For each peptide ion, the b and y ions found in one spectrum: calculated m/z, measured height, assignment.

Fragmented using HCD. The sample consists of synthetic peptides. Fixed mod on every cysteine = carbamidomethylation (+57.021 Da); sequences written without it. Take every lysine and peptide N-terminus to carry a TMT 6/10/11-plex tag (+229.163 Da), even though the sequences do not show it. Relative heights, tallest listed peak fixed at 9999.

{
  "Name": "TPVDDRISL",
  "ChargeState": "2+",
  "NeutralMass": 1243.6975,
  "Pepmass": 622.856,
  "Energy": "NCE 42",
  "peakList": [[132.102, 1000, "y1"], [219.134, 2400, "y2"], [331.218, 9999, "b1"], [332.218, 1200, "y3"], [428.271, 200, "b2"], [457.251, 2700, "b6 2+"], [457.751, 1100, "y8 2+"], [488.319, 4899, "y4"], [513.793, 200, "b7 2+"], [527.339, 2199, "b3"], [557.309, 500, "b8 2+"], [603.346, 6899, "y5"], [642.366, 3701, "b4"], [718.373, 500, "y6"], [757.393, 1500, "b5"], [817.441, 300, "y7"], [914.494, 2700, "y8"]]
}

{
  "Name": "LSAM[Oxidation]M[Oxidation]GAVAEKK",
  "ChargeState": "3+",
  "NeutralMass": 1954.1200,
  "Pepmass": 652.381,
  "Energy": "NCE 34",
  "peakList": [[343.254, 9999, "b1"], [367.270, 8124, "y2 2+"], [376.276, 5624, "y1"], [430.286, 4062, "b2"], [431.792, 2812, "y3 2+"], [467.310, 5937, "y4 2+"], [501.323, 4062, "b3"], [516.845, 3750, "y5 2+"], [552.363, 1875, "y6 2+"], [580.874, 7499, "y7 2+"], [648.359, 2500, "b4"], [654.391, 1562, "y8 2+"], [733.534, 1250, "y2"], [763.428, 625, "y10 2+"], [790.433, 1250, "b11 2+"], [806.944, 1250, "y11 2+"], [862.576, 1875, "y3"], [923.453, 625, "b7"], [933.613, 3750, "y4"], [1032.682, 1250, "y5"]]
}

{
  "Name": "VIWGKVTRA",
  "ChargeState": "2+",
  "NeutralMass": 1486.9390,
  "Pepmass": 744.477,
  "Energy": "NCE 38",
  "peakList": [[246.156, 600, "y2"], [329.239, 9999, "b1"], [442.323, 5800, "b2"], [521.844, 1100, "b5 2+"], [523.819, 700, "y7 2+"], [571.379, 1000, "b6 2+"], [580.361, 1000, "y8 2+"], [621.902, 800, "b7 2+"], [628.402, 1700, "b3"], [699.953, 3300, "b8 2+"], [860.552, 2500, "y6"], [1046.631, 4899, "y7"], [1159.715, 6899, "y8"]]
}

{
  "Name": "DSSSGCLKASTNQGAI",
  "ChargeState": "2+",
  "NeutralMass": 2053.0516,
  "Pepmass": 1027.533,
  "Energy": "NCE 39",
  "peakList": [[132.102, 500, "y1"], [345.197, 9999, "b1"], [432.229, 3401, "b2"], [519.261, 2700, "b3"], [606.293, 2400, "b4"], [647.347, 8197, "b8 2+"], [663.315, 1999, "b5"], [682.866, 5297, "b9 2+"], [726.382, 3701, "b10 2+"], [776.906, 2500, "b11 2+"], [811.922, 800, "y14 2+"], [823.345, 4899, "b6"], [833.927, 7001, "b12 2+"], [897.956, 3601, "b13 2+"], [926.467, 4399, "b14 2+"], [936.429, 3401, "b7"], [961.986, 2400, "b15 2+"], [1118.637, 800, "y9"], [1293.687, 1200, "b8"]]
}

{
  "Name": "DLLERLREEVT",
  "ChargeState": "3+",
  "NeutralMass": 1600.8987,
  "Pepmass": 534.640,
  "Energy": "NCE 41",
  "peakList": [[120.066, 4531, "y1"], [219.134, 625, "y2"], [345.197, 8280, "b1"], [428.758, 2031, "b5 2+"], [451.756, 1719, "y7 2+"], [458.281, 9999, "b2"], [485.300, 781, "b6 2+"], [516.278, 156, "y8 2+"], [563.351, 469, "b7 2+"], [571.365, 5000, "b3"], [572.820, 469, "y9 2+"], [627.872, 469, "b8 2+"], [629.362, 4843, "y10 2+"], [633.320, 781, "y5"], [692.393, 1719, "b9 2+"], [700.408, 3125, "b4"], [746.404, 1875, "y6"], [969.593, 312, "b6"]]
}

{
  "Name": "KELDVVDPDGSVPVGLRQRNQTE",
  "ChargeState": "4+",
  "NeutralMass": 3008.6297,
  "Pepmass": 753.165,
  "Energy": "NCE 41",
  "peakList": [[148.060, 100, "y1"], [249.108, 200, "y2"], [294.218, 300, "b1 2+"], [358.739, 1400, "b2 2+"], [415.281, 600, "b3 2+"], [472.794, 9999, "b4 2+"], [522.329, 1999, "b5 2+"], [551.292, 100, "y9 2+"], [571.863, 1100, "b6 2+"], [587.428, 200, "b1"], [629.376, 5097, "b7 2+"], [647.311, 100, "y5"], [649.352, 800, "y11 2+"], [698.886, 200, "y12 2+"], [716.471, 200, "b2"], [735.416, 400, "b9 2+"], [742.402, 200, "y13 2+"], [763.927, 400, "b10 2+"], [770.913, 3300, "y14 2+"], [775.369, 200, "y6"], [788.449, 400, "b18 3+"], [807.443, 300, "b11 2+"], [828.427, 400, "y15 2+"], [876.953, 3000, "y16 2+"], [934.466, 100, "y17 2+"], [944.582, 700, "b4"], [1033.535, 100, "y19 2+"], [1043.650, 200, "b5"], [1142.719, 100, "b6"], [1257.745, 300, "b7"], [1297.697, 100, "y11"]]
}

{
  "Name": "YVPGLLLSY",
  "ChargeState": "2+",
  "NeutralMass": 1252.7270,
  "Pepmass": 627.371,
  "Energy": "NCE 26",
  "peakList": [[182.081, 800, "y1"], [269.113, 2700, "y2"], [382.197, 500, "y3"], [393.234, 100, "b1"], [492.302, 1500, "b2"], [646.376, 1200, "b4"], [759.460, 7900, "b5"], [762.440, 300, "y7"], [872.544, 9999, "b6"], [985.628, 3300, "b7"], [1072.660, 200, "b8"]]
}

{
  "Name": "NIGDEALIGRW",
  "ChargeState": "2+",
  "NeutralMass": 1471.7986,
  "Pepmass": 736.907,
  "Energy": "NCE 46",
  "peakList": [[205.097, 1200, "y1"], [344.213, 7299, "b1"], [361.198, 500, "y2"], [418.220, 900, "y3"], [457.297, 2300, "b2"], [514.319, 1300, "b3"], [531.304, 600, "y4"], [629.346, 8798, "b4"], [644.388, 1100, "y5"], [715.425, 1899, "y6"], [758.388, 9999, "b5"], [829.425, 8598, "b6"], [844.468, 3401, "y7"], [942.509, 2199, "b7"], [959.495, 300, "y8"], [1016.516, 900, "y9"], [1129.600, 3000, "y10"]]
}

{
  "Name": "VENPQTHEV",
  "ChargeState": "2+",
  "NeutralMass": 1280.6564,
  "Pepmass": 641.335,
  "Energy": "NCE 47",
  "peakList": [[118.086, 100, "y1"], [329.239, 2300, "b1"], [384.188, 600, "y3"], [458.281, 4699, "b2"], [485.235, 200, "y4"], [572.324, 9999, "b3"], [669.377, 1100, "b4"], [797.435, 1800, "b5"], [898.483, 400, "b6"]]
}

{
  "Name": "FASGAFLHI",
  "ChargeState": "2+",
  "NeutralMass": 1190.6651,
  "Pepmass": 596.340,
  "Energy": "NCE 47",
  "peakList": [[269.161, 3899, "y2"], [377.239, 3300, "b1"], [448.276, 2300, "b2"], [535.308, 1999, "b3"], [592.329, 7699, "b4"], [663.366, 9999, "b5"], [810.435, 2099, "b6"], [923.519, 100, "b7"]]
}

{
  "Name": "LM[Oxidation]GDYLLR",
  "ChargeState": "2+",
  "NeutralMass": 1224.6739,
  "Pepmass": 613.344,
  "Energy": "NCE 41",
  "peakList": [[175.119, 8700, "y1"], [288.203, 800, "y2"], [343.254, 2400, "b1"], [401.287, 600, "y3"], [490.290, 300, "b2"], [547.311, 600, "b3"], [564.350, 9999, "y4"], [662.338, 2300, "b4"], [679.377, 400, "y5"], [736.399, 1800, "y6"], [825.401, 1500, "b5"], [938.485, 500, "b6"]]
}

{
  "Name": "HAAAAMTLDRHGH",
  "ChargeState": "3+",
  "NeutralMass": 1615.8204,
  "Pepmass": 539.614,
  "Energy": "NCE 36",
  "peakList": [[156.077, 9999, "y1"], [213.098, 1999, "y2"], [219.637, 1200, "b2 2+"], [253.633, 500, "y4 2+"], [255.155, 2800, "b3 2+"], [290.674, 5497, "b4 2+"], [326.192, 3100, "b5 2+"], [350.157, 400, "y3"], [367.229, 1700, "b1"], [367.688, 800, "y6 2+"], [418.212, 800, "y7 2+"], [438.266, 1700, "b2"], [442.237, 800, "b7 2+"], [483.732, 800, "y8 2+"], [506.258, 700, "y4"], [509.303, 2300, "b3"], [519.251, 800, "y9 2+"], [580.340, 3501, "b4"], [621.285, 2199, "y5"], [634.343, 1400, "b10 2+"], [651.378, 5297, "b5"], [702.872, 800, "b11 2+"], [731.383, 2099, "b12 2+"], [734.369, 2300, "y6"], [782.418, 700, "b6"], [835.417, 4699, "y7"], [883.466, 600, "b7"], [966.457, 1300, "y8"]]
}

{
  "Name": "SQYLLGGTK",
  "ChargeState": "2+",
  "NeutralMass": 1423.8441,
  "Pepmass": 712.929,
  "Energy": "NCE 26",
  "peakList": [[317.202, 2593, "b1"], [376.276, 3332, "y1"], [445.261, 3518, "b2"], [477.323, 926, "y2"], [534.345, 2221, "y3"], [591.366, 9071, "y4"], [608.324, 4074, "b3"], [704.450, 9999, "y5"], [721.408, 6850, "b4"], [817.534, 3889, "y6"], [834.492, 6850, "b5"], [891.514, 1482, "b6"], [948.535, 555, "b7"], [980.598, 3147, "y7"], [1108.656, 2037, "y8"]]
}

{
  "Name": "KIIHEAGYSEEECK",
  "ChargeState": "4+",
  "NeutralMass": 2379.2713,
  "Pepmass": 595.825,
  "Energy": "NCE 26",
  "peakList": [[268.657, 3076, "y2 2+"], [333.178, 641, "y3 2+"], [360.571, 256, "b5 3+"], [376.276, 6152, "y1"], [384.250, 641, "b6 3+"], [397.699, 384, "y4 2+"], [403.257, 1538, "b7 3+"], [407.302, 128, "b3 2+"], [457.611, 1282, "b8 3+"], [462.221, 384, "y5 2+"], [475.831, 641, "b4 2+"], [486.622, 2179, "b9 3+"], [505.737, 256, "y6 2+"], [529.636, 3845, "b10 3+"], [536.306, 9999, "y2"], [540.352, 1153, "b5 2+"], [572.650, 7690, "b11 3+"], [575.871, 1282, "b6 2+"], [604.382, 2949, "b7 2+"], [615.665, 3845, "b12 3+"], [665.349, 5512, "y3"], [669.008, 128, "b13 3+"], [685.913, 5258, "b8 2+"], [729.429, 3076, "b9 2+"], [793.951, 5385, "b10 2+"], [858.472, 4743, "b11 2+"], [922.993, 2051, "b12 2+"], [1010.466, 384, "y6"]]
}